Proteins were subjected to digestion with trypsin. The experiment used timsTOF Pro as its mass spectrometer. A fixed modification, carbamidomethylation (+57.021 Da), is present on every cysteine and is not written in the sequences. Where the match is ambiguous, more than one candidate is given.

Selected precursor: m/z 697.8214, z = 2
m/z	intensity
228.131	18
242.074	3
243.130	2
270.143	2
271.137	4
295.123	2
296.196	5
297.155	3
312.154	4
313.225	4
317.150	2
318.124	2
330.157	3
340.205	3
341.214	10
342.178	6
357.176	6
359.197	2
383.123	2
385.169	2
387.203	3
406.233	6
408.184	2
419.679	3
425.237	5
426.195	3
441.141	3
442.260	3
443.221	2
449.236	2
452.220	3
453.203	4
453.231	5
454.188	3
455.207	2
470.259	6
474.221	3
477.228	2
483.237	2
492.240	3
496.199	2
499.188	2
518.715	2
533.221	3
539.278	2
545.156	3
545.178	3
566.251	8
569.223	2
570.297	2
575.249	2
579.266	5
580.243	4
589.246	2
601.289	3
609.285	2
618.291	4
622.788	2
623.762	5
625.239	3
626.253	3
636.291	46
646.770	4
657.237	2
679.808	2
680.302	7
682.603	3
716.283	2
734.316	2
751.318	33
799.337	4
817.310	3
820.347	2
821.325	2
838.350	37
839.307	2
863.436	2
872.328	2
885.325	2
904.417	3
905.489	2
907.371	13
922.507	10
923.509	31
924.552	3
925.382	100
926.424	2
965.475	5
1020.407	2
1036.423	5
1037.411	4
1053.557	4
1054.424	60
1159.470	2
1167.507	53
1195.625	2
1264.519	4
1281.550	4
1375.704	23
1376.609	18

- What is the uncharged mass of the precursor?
  Neutral mass = 2 × (m/z − 1.00728) = 1393.628 Da.

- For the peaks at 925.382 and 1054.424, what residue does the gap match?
  Taking the difference yields 129.042, in agreement with glutamate (E), residue mass 129.043.

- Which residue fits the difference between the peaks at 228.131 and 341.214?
  A residue mass of 113.084, that of leucine or isoleucine (L/I), matches the observed gap of 113.083.

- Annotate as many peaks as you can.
  492.240 [y4], 579.266 [y5 +S], 636.291 [y6 +G], 751.318 [y7 +D], 838.350 [y8 +S], 419.679 [y8++], 925.382 [y9 +S], 1054.424 [y10 +E], 1167.507 [y11 +L], 1281.550 [y12 +N], 228.131 [b2 +LN], 341.214 [b3 +L], 470.259 [b4 +E], 820.347 [y8-H2O], 821.325 [y8-NH3], 907.371 [y9-H2O], 454.188 [y9-H2O++], 518.715 [y10-H2O++], 575.249 [y11-H2O++], 1264.519 [y12-NH3], 453.231 [b4-NH3], 539.278 [b5-H2O], 799.337 [b8-NH3], 313.225 [a3], 357.176 [internal NLE]

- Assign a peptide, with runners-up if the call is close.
  1. LNLESSDGSETSR, 99%

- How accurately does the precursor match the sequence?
  The calculated m/z comes out at 697.8233, for an error of -2.8 ppm.

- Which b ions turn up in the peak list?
  b2, b3 and b4.

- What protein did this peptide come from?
  Uncharacterized protein LOC109048099 isoform X1 (LOC109048099, A0A9Q9X3R7, Cyprinus carpio), residues 69 to 81.

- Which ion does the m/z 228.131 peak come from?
  m/z 228.131 corresponds to b2, i.e. the first 2 residues (LN), charge 1+.